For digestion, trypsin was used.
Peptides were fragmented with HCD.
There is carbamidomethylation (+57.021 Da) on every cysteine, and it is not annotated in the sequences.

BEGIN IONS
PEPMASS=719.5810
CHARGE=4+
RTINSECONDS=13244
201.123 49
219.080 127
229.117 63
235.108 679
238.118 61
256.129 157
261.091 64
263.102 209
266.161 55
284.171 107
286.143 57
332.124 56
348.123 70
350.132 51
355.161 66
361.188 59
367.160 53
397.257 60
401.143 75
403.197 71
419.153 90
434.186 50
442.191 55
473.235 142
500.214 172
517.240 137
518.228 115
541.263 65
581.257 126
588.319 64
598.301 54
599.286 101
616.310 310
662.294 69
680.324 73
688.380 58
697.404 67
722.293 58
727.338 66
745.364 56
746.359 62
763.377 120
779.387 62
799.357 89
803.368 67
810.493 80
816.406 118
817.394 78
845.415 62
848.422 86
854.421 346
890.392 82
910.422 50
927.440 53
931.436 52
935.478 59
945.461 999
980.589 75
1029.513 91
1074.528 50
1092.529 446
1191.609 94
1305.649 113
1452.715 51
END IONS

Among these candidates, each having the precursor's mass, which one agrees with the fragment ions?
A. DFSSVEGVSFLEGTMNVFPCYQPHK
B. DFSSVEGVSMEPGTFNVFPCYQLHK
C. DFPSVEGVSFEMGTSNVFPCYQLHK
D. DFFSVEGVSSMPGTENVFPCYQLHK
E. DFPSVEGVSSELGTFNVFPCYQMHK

DFSSVEGVSMEPGTFNVFPCYQLHK, choice B. Matching the b and y ions to the spectrum gives 4 for A, 14 for B, 10 for C, 11 for D and 3 for E.

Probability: 99%
Peak annotations:
- internal VE-CO, 201.12
- internal SM, 219.08
- internal VE, 229.12
- a2, 235.11
- internal PGT-H2O, 238.12
- internal PGT, 256.13
- internal ME, 261.09
- b2, 263.10
- y2-H2O, 266.16
- y2, 284.17
- internal VEG, 286.14
- b3-H2O, 332.12
- internal SME, 348.12
- b3, 350.13
- internal FNV, 361.19
- y3, 397.26
- internal PGTF, 403.20
- b4-H2O, 419.15
- y7^2, 473.24
- internal PGTFN, 517.24
- b5-H2O, 518.23
- internal PGTFNV, 616.31
- internal PCYQL, 662.29
- y5, 688.38
- b7, 722.29
- internal PCYQLH, 799.36
- b8-H2O, 803.37
- y14-H2O^2, 845.42
- y6, 848.42
- y14^2, 854.42
- b9-H2O, 890.39
- y15-NH3^2, 910.42
- y7, 945.46
- y8, 1092.53
- y9, 1191.61
- y10, 1305.65
- y11, 1452.72